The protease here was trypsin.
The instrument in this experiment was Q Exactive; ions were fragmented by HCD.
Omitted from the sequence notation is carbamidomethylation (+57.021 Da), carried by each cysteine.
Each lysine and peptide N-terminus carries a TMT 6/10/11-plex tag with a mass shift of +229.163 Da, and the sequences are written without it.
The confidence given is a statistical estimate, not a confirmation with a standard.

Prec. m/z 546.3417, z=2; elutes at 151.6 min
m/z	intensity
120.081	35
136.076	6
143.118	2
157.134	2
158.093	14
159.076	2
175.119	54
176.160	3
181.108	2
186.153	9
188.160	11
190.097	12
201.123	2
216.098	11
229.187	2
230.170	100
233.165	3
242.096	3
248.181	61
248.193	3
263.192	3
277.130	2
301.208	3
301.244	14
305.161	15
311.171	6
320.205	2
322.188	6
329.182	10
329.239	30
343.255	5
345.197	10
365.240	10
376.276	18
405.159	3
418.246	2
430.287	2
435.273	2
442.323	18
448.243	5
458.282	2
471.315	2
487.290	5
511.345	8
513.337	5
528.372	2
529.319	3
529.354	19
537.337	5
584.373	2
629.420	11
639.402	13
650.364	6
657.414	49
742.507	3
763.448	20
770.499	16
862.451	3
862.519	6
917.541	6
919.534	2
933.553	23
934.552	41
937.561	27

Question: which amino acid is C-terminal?
Arginine, symbol R.

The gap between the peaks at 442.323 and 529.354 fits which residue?
That is a gap of 87.031, so it matches serine (S) (residue mass 87.032).

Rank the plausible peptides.
VLSQIFR
Confidence: 0.98
Runners-up: none found

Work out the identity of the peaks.
230.17 is intact tag, 175.12 is y1, 657.41 is b4, 120.08 is immonium F, 329.24 is b1, 763.45 is y6, 529.35 is b3, 442.32 is b2, 770.50 is b5, 305.16 is y2-NH3, 301.24 is a1, 158.09 is y1-NH3, 639.40 is b4-H2O, 629.42 is a4, 216.10 is int. SQ, 329.18 is int. LSQ, 511.35 is b3-H2O, 311.17 is int. LSQ-H2O, 322.19 is y2, 650.36 is y5, 537.34 is p-H2O(2+), 742.51 is a5, 201.12 is int. LS, 418.25 is y3-NH3, 435.27 is y3

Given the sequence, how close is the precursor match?
Calculated m/z: 546.3424; error: -1.2 ppm.